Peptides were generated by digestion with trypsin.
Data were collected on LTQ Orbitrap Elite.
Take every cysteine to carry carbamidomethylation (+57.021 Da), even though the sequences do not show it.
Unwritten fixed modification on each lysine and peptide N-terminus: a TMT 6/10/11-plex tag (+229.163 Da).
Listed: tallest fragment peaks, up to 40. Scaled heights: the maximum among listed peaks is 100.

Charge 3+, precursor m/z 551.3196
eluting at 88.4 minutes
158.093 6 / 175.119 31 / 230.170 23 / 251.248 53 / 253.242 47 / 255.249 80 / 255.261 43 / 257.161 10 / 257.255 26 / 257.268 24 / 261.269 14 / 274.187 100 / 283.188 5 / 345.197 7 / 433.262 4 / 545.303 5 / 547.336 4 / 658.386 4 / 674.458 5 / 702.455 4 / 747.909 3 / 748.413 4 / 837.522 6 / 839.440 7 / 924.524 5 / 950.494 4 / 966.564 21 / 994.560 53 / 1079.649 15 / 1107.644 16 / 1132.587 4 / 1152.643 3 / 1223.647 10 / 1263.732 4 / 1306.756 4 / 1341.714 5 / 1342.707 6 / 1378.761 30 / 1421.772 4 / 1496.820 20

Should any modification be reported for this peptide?
The answer is no.

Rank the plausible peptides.
DKYEIVGDVR - 0.99

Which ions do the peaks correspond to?
y1-17: 158.093
y1: 175.119
tag ion: 230.170
y2-17: 257.161
y2: 274.187
b1: 345.197
b3^2+: 433.262
y5: 545.303
y6: 658.386
a2: 674.458
b2: 702.455
a3: 837.522
y8: 950.494
a4: 966.564
b4: 994.560
a5: 1079.649
b5: 1107.644
b7: 1263.732
b8: 1378.761

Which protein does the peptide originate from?
Alanine--glyoxylate aminotransferase 2, mitochondrial (A0A3Q2D6X2), residues 428 to 437 (shared; other genes: 1).

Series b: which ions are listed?
b1, b2, b3, b4, b5, b7 and b8.

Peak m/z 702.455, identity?
m/z 702.455: b2, the first 2 residues (DK), charge 1+.